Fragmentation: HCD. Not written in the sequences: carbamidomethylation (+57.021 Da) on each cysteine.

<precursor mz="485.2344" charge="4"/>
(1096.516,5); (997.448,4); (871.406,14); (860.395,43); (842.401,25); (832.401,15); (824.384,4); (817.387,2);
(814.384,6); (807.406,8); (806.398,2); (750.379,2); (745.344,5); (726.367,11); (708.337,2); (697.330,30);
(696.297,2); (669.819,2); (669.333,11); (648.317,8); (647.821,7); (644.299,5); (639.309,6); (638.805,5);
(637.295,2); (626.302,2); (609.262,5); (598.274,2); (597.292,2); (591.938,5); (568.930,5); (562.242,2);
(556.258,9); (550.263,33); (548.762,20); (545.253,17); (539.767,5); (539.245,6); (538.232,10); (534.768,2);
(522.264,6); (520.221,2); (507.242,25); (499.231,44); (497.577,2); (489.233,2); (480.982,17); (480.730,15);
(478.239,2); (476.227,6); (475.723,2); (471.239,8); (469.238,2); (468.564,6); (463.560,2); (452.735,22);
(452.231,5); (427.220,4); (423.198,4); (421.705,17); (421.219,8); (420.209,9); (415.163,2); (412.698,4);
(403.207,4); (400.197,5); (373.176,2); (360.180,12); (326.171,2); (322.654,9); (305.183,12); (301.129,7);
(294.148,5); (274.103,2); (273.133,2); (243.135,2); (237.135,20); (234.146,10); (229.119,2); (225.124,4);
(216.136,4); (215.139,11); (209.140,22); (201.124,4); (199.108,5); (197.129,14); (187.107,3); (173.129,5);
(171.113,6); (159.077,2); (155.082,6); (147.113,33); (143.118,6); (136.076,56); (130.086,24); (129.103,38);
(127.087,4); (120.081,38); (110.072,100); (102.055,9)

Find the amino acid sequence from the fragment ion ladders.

For precursor m/z 485.2344 and charge 4+: neutral mass 1936.908 Da.

y series, read from the C-terminus, beginning at water plus a proton (19.018):
y1 147.113: +128.095 = K
y2 234.146: +87.033 = S
y3 305.183: +71.037 = A
y4 420.209: +115.026 = D
y5 507.242: +87.033 = S
y6 644.299: +137.057 = H
y7 745.344: +101.045 = T
y8 842.401: +97.057 = P
Subtracting the last y ion from MH+: 1095.51 = an open gap

b-ion series, N-terminus onward, starting at 1.007 (a proton):
b(n) 421.219: +420.212 = an open gap
b(n) 550.263: +129.044 = E
b(n) 697.330: +147.067 = F
b(n) 860.395: +163.065 = Y
b(n) 997.448: +137.053 = H
b(n) 1096.516: +99.068 = V

Combined: [420.212 Da]EFYHVPTHSDASK. These steps give only the mass of each gap.

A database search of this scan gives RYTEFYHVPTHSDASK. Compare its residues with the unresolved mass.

420.212: RYT, 420.212 by calculation
Total: 1936.907 Da calculated, 1936.908 Da from the precursor.

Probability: 99%
Peak assignments: y1 = 147.113, y2 = 234.146, y3 = 305.183, y4 = 420.209, y5 = 507.242, y6 = 644.299, y6++ = 322.654, y7 = 745.344, y7++ = 373.176, y8 = 842.401, y8++ = 421.705, y9++ = 471.239, y10++ = 539.767, y10+++ = 360.180, y12+++ = 463.560, b3 = 421.219, b4 = 550.263, b5 = 697.330, b6 = 860.395, b7 = 997.448, b7++ = 499.231, b8 = 1096.516, b8++ = 548.762, b9++ = 597.292, b10++ = 647.821, b13+++ = 545.253, b14+++ = 568.930, y1-H2O = 129.103, y1-NH3 = 130.086, y2-H2O = 216.136, y5-H2O = 489.233, y8-H2O = 824.384, y8-H2O++ = 412.698, b3-H2O = 403.207, b10-H2O++ = 638.805, b10-NH3++ = 639.309, a4 = 522.264, a5 = 669.333, a6 = 832.401, precursor-H2O++++ = 480.730, precursor-NH3++++ = 480.982, int AS = 159.077, int PT-CO = 171.113, int VP = 197.129, int PT = 199.108, int HV-CO = 209.140, int HV = 237.135, int YH-CO = 273.133, int SDA = 274.103, int YH = 301.129, int YHV = 400.197, int PTHS = 423.198, int PTHSDA = 609.262, E immonium = 102.055, H immonium = 110.072, F immonium = 120.081, Y immonium = 136.076, b10++ isotope = 648.317